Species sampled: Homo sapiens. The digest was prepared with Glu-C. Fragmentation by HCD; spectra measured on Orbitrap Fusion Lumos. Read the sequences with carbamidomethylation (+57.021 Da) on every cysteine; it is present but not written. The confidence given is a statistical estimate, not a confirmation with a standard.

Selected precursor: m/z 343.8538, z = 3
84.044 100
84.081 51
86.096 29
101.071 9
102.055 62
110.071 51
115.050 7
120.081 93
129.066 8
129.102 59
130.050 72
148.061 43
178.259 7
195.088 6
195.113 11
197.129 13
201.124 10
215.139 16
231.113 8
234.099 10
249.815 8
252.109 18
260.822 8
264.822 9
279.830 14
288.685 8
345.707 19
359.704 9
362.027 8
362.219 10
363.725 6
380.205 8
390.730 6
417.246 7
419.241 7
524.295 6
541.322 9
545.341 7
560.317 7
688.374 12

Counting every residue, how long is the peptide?
9 amino acid residues.

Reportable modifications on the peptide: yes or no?
No, nothing to report.

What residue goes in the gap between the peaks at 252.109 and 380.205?
Between the peaks lies a gap of 128.096, matching lysine (K), for which the residue mass is 128.095.

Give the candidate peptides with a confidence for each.
1. GGHKKVQFE, 98%

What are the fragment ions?
84.04 imm E-H2O | 84.08 imm K-NH3 | 101.07 imm Q | 102.06 imm E | 110.07 imm H | 115.05 b2 | 120.08 imm F | 130.05 y1-H2O | 148.06 y1 | 234.10 b3-H2O | 252.11 b3 | 359.70 b7-NH3++ | 380.21 b4

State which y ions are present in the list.
y1.

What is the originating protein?
FERM, ARHGEF and pleckstrin domain-containing protein 1 (FARP1, Q9Y4F1), residues 354 to 362.

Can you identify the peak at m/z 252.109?
The ion b3 accounts for m/z 252.109: the first 3 residues (GGH), charge 1+.